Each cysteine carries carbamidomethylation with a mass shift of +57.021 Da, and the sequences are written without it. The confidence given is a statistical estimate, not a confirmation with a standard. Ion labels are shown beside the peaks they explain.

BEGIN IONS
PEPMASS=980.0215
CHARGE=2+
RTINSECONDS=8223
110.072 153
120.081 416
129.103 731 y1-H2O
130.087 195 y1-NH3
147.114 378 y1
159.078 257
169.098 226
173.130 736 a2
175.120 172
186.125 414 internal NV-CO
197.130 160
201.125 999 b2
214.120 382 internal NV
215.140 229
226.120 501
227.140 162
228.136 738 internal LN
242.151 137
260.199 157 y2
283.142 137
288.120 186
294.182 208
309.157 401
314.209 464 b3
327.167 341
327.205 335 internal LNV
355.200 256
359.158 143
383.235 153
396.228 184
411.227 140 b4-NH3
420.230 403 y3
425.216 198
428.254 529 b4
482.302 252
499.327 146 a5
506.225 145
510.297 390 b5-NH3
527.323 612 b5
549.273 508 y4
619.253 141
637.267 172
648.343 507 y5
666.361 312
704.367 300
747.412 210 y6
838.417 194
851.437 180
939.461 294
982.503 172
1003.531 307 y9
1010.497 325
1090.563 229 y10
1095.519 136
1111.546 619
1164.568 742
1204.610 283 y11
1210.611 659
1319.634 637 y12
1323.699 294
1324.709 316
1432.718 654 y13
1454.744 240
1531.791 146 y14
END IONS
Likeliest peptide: SLLNVIDNSGAQVVECIK
Conf.: very strong, 99%
Next best: nothing close
Formula: C83H143N23O29S
Calculated monoisotopic mass: 1958.0143 Da
Error: +7.2 ppm
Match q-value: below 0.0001
Organism: Candida albicans

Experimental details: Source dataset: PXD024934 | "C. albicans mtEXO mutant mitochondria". In terms of species, the sample is from Candida albicans. Sample conditions: material: isolated mitochondria; extract: FASP trypsin digest. Cleavage enzyme: trypsin. Instrument = LTQ Orbitrap Elite; fragmentation = HCD.